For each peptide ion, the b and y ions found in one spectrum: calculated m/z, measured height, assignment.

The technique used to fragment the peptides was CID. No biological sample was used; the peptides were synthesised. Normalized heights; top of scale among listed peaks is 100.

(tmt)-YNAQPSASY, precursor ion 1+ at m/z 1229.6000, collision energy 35
393.234 = 6 b1
507.276 = 21 b2
524.235 = 5 y5
578.314 = 25 b3
706.372 = 100 b4
803.425 = 3 b5
837.374 = 1 y8
890.457 = 15 b6
961.494 = 30 b7
1048.526 = 30 b8

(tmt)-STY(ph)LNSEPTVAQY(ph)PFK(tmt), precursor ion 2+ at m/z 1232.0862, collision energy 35
376.276 = 8 y1
418.250 = 1 b2
523.344 = 3 y2
620.397 = 61 y3
661.280 = 6 b3
774.364 = 9 b4
845.408 = 2 y12^2+
863.427 = 28 y4
888.407 = 23 b5
975.439 = 12 b6
991.485 = 2 y5
1023.465 = 1 y14^2+
1062.522 = 92 y6
1104.481 = 70 b7
1161.591 = 16 y7
1201.534 = 7 b8
1262.638 = 9 y8
1302.582 = 3 b9
1359.691 = 100 y9
1401.650 = 13 b10
1472.687 = 20 b11
1488.734 = 2 y10
1575.766 = 14 y11
1600.746 = 14 b12
1689.809 = 8 y12
1802.893 = 4 y13
1843.775 = 20 b13

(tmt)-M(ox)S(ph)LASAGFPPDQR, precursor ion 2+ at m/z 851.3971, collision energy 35
303.178 = 61 y2
377.206 = 6 b1
418.204 = 3 y3
487.738 = 1 y9^2+
515.257 = 5 y4
523.257 = 5 y10^2+
544.204 = 4 b2
612.310 = 100 y5
657.288 = 3 b3
663.298 = 3 y12^2+
728.325 = 18 b4
759.378 = 12 y6
815.357 = 6 b5
816.400 = 24 y7
886.394 = 4 b6
887.437 = 15 y8
943.416 = 5 b7
974.469 = 22 y9
1045.506 = 22 y10
1090.484 = 60 b8
1158.590 = 25 y11
1187.537 = 1 b9
1284.590 = 2 b10
1325.589 = 3 y12
1399.617 = 38 b11
1527.675 = 4 b12

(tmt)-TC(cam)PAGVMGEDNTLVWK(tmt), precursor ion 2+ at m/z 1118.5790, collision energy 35
331.218 = 6 b1
376.276 = 38 y1
491.249 = 31 b2
562.355 = 100 y2
659.338 = 19 b4
661.423 = 25 y3
716.360 = 31 b5
774.508 = 6 y4
815.428 = 69 b6
873.458 = 12 y14^2+
875.555 = 25 y5
946.469 = 44 b7
953.474 = 12 y15^2+
989.598 = 94 y6
1003.490 = 19 b8
1132.533 = 19 b9
1233.668 = 12 y8
1247.560 = 81 b10
1290.689 = 50 y9
1361.603 = 12 b11
1421.730 = 38 y10
1462.650 = 12 b12
1520.798 = 12 y11
1575.734 = 19 b13
1577.819 = 19 y12
1648.857 = 12 y13
1674.803 = 44 b14
1745.909 = 31 y14
1860.882 = 19 b15

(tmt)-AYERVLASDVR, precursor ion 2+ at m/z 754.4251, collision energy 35
274.187 = 39 y2
593.313 = 4 b3
617.835 = 6 b9^2+
667.369 = 2 b10^2+
915.537 = 2 y8
1234.663 = 100 b9
1333.731 = 2 b10